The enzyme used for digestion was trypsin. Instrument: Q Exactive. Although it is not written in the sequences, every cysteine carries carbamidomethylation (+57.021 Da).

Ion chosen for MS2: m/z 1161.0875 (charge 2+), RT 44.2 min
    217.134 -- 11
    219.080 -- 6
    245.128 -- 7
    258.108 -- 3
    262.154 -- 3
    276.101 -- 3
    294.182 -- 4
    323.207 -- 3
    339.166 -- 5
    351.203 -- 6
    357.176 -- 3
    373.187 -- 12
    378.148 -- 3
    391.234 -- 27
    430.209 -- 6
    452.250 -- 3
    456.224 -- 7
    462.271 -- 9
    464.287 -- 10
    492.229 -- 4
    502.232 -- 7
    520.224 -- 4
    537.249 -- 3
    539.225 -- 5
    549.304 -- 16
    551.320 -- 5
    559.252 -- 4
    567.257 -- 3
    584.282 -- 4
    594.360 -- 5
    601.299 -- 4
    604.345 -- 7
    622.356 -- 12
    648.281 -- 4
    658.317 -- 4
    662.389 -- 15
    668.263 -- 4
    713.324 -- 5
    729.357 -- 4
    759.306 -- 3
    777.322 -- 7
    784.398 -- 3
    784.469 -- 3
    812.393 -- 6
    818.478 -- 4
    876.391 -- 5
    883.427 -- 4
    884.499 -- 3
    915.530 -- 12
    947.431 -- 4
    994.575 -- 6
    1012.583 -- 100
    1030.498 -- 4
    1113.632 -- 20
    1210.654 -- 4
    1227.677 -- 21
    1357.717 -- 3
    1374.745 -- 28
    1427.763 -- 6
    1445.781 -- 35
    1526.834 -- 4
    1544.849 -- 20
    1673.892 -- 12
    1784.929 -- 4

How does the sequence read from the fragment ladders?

At charge 2+, a precursor m/z of 1161.0875 gives a neutral mass of 2320.160 Da.

Start at 19.018 (water plus a proton) and follow the y series from the C-terminus:
y2 294.182: +275.164 = a gap that could be F + K
y3 391.234: +97.052 = P
y4 462.271: +71.037 = A
y5 549.304: +87.033 = S
y6 662.389: +113.085 = L/I
y? 818.478: +156.089 = a gap that could be R, or G + V
y? 915.530: +97.052 = P
y? 1012.583: +97.053 = P
y? 1113.632: +101.049 = T
y? 1227.677: +114.045 = N
y? 1374.745: +147.068 = F
y? 1445.781: +71.036 = A
y? 1544.849: +99.068 = V
y? 1673.892: +129.043 = E
The gap from the last y ion to the whole peptide (MH+) is 647.28, which corresponds to an unresolved gap

b series from the N-terminal end, starting value H+ (1.007):
b2 219.080: +218.073 = a gap that could be A + M(+15.99), or M + S
b3 276.101: +57.021 = G
b5 520.224: +244.123 = a gap that could be F + P, or L/I + M
b6 648.281: +128.057 = Q
b7 777.322: +129.041 = E
b8 876.391: +99.069 = V
b9 947.431: +71.040 = A

Result: <218.073>G<244.123>QEVAFNTPP<156.089>LSAP<275.164>, incomplete where a mass is shown. Any L could be I.

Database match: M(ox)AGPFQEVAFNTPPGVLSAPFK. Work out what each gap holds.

The gap of 218.073 is M(ox)A, calculated 218.073.
The gap of 244.123 is PF, calculated 244.121.
The gap of 156.089 is GV, calculated 156.090.
The gap of 275.164 is FK, calculated 275.163.
Calculated mass 2320.156 Da; observed 2320.160 Da.

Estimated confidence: 0.99
Annotated peaks:
| m/z | ion |
|---|---|
| 217.134 | int(PF-CO) |
| 219.080 | b2 |
| 245.128 | int(PF) |
| 258.108 | int(QE) |
| 276.101 | b3 |
| 294.182 | y2 |
| 339.166 | int(QEV-H2O) |
| 351.203 | int(PPGV) |
| 357.176 | int(QEV) |
| 373.187 | int(PFQ) |
| 391.234 | y3 |
| 430.209 | int(GPFQ) |
| 456.224 | b5-CH4SO |
| 462.271 | y4 |
| 464.287 | int(PPGVL) |
| 492.229 | a5 |
| 502.232 | int(PFQE) |
| 520.224 | b5 |
| 549.304 | y5 |
| 551.320 | int(PPGVLS) |
| 584.282 | b6-CH4SO |
| 601.299 | int(PFQEV) |
| 648.281 | b6 |
| 662.389 | y6 |
| 713.324 | b7-CH4SO |
| 759.306 | b7-H2O |
| 777.322 | b7 |
| 812.393 | b8-CH4SO |
| 818.478 | y8 |
| 876.391 | b8 |
| 883.427 | b9-CH4SO |
| 915.530 | y9 |
| 947.431 | b9 |
| 994.575 | y10-H2O |
| 1012.583 | y10 |
| 1030.498 | b10-CH4SO |
| 1113.632 | y11 |
| 1210.654 | y12-NH3 |
| 1227.677 | y12 |
| 1357.717 | y13-NH3 |
| 1374.745 | y13 |
| 1427.763 | y14-H2O |
| 1445.781 | y14 |
| 1526.834 | y15-H2O |
| 1544.849 | y15 |
| 1673.892 | y16 |
| 1784.929 | y17-NH3 |